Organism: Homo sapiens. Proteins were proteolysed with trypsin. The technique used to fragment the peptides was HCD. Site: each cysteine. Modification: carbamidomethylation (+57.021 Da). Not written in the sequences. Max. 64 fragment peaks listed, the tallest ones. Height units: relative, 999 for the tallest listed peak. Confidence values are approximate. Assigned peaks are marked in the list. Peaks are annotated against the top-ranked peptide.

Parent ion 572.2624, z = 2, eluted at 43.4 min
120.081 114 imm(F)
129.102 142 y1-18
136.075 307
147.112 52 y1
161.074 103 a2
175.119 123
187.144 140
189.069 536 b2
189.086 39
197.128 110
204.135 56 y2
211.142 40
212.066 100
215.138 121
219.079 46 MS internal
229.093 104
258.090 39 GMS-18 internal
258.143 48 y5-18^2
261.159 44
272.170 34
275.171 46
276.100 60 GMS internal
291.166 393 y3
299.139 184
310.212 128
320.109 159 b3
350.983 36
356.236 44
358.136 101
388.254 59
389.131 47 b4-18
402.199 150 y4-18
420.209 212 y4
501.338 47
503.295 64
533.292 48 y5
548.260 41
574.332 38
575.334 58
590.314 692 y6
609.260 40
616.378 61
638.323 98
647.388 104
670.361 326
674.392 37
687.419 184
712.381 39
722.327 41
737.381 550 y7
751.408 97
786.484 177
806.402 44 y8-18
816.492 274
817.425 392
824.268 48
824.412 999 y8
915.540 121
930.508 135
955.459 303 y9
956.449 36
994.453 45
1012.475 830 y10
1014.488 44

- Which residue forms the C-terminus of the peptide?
  K = lysine.

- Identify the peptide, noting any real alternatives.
  MGMSFGLESGK
Estimated probability: 99%
Next best: none close

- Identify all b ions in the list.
  b2 and b3.

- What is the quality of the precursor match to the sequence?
  The calculated m/z equals 572.2623; accordingly, the error equals +0.2 ppm.

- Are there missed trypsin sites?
  None present.